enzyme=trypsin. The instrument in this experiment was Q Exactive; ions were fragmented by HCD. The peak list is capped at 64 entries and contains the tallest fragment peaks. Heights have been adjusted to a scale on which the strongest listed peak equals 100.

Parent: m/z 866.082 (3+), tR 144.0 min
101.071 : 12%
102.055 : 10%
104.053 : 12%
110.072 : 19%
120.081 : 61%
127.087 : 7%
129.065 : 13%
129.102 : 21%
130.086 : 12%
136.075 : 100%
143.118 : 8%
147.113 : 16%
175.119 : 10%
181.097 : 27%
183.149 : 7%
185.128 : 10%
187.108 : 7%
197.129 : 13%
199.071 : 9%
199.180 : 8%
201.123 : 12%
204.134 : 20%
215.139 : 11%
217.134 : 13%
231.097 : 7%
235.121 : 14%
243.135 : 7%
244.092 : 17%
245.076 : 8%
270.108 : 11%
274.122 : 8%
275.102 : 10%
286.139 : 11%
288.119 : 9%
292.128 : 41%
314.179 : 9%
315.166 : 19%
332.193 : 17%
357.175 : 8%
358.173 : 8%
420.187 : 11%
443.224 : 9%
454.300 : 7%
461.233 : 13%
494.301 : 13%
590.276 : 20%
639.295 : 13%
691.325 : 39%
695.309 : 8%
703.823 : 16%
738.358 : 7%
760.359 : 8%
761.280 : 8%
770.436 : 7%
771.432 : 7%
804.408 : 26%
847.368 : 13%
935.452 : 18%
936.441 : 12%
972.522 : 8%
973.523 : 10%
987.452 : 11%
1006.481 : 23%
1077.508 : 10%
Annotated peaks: 147.113 [y1], 204.134 [y2], 332.193 [y3], 461.233 [y4], 590.276 [y5], 691.325 [y6], 804.408 [y7], 935.452 [y8], 1006.481 [y9], 1077.508 [y10], 292.128 [b2], 420.187 [b3], 639.295 [b10++], 703.823 [b11++], 760.359 [b12++], 129.102 [y1-H2O], 130.086 [y1-NH3], 187.108 [y2-NH3], 314.179 [y3-H2O], 315.166 [y3-NH3], 443.224 [y4-H2O], 274.122 [b2-H2O], 275.102 [b2-NH3], 695.309 [b11-NH3++], 185.128 [int LA], 197.129 [int LT-H2O], 215.139 [int LT], 231.097 [int TE], 243.135 [int EL], 245.076 [int DE], 101.071 [Imm-Q], 102.055 [Imm-E], 104.053 [Imm-M], 136.075 [Imm-Y]
Likeliest peptide: YQQLIRDNMDELAAMLTEEQGK
Match confidence: 99%
Could also be: none in contention
Molecular formula: C109H178N30O39S2; Calculated mass: 2595.2309 Da; Intensity explained: 61%; Backbone bonds with an ion: 14 of 21; Measured neutral mass: 2595.224 Da